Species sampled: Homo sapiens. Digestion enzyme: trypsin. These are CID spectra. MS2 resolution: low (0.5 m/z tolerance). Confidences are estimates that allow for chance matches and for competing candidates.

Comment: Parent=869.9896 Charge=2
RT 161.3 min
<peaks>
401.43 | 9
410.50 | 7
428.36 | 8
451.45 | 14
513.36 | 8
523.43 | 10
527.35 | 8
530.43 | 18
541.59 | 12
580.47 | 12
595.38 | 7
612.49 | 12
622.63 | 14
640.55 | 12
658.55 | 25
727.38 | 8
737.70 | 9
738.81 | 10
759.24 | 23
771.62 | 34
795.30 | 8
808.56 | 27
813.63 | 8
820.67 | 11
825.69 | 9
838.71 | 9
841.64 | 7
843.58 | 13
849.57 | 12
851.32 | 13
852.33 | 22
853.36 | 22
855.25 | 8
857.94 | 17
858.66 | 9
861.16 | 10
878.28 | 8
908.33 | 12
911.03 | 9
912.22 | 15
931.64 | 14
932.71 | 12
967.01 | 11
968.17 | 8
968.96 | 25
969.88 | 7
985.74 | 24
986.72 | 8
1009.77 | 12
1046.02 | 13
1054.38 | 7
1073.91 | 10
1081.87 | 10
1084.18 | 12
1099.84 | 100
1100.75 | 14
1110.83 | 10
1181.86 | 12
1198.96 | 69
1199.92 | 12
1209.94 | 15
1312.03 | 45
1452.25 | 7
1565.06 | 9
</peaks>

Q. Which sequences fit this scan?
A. {"LGEGALVNDVLQELIR": 0.99}

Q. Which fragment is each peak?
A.
mz,ion
401.43,y3
410.50,b5-H2O
428.36,b5
513.36,a6 or y4-NH3
523.43,b6-H2O
530.43,y4
541.59,b6
612.49,a7
622.63,b7-H2O
640.55,b7
658.55,y5
737.70,b8-NH3
771.62,y6
813.63,y15++
841.64,a9
861.16,precursor-H2O++
985.74,y8
986.72,y8 isotope
1081.87,b11
1099.84,y9
1100.75,y9 isotope
1181.86,y10-NH3 or a12
1198.96,y10
1199.92,y10 isotope
1209.94,b12
1312.03,y11
1452.25,b14
1565.06,b15

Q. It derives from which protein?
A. Probable ribonuclease ZC3H12D (ZC3H12D, A2A288), residues 27 to 42.